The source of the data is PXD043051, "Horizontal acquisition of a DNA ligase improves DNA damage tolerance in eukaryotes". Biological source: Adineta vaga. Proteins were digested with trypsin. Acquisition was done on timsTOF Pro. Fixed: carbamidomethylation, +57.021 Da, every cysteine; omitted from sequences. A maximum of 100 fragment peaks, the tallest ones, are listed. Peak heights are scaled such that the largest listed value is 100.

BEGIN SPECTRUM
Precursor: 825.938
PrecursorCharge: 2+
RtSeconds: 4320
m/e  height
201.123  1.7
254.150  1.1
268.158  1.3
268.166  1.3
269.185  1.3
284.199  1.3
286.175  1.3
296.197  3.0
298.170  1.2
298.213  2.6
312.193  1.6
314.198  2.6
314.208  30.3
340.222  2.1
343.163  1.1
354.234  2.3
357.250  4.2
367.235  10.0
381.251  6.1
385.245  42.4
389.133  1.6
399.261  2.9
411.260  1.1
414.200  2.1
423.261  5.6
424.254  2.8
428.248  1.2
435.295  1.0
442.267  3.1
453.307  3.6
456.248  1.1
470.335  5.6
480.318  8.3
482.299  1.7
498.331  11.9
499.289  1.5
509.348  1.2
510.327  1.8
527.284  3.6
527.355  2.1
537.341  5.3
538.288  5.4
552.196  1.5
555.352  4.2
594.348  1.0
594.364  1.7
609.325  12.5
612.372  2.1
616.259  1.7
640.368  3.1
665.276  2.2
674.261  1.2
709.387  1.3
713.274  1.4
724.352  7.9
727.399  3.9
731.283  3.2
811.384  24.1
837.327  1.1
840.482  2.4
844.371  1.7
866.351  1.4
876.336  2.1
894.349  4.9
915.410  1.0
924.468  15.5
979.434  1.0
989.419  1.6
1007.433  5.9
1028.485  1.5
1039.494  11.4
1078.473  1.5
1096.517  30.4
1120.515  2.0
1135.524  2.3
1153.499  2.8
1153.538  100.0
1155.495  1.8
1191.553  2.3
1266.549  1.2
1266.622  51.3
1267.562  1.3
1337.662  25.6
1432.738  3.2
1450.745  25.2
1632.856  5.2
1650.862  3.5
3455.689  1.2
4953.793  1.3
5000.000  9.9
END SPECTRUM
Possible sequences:
#1 TVLAIGGDLSDADYIK [0.65]
#2 TVLALGGDLSDADYIK [0.35]
I/L variants: identical fragment masses.
Observed mass: 1649.861 Da
Marked peaks for the first candidate:
mz,ion
423.261,y3
538.288,y4
609.325,y5
724.352,y6
811.384,y7
924.468,y8
1039.494,y9
1096.517,y10
1153.538,y11
1266.622,y12
1337.662,y13
1450.745,y14
201.123,b2
314.208,b3
385.245,b4
498.331,b5
555.352,b6
612.372,b7
727.399,b8
840.482,b9
1135.524,y11-H2O
1432.738,y14-H2O
296.197,b3-H2O
367.235,b4-H2O
480.318,b5-H2O
537.341,b6-H2O
594.364,b7-H2O
709.387,b8-H2O
357.250,a4
470.335,a5
527.355,a6
1650.862,prec
284.199,internal VLA
298.213,internal LAI
343.163,internal IGGD
389.133,internal SDAD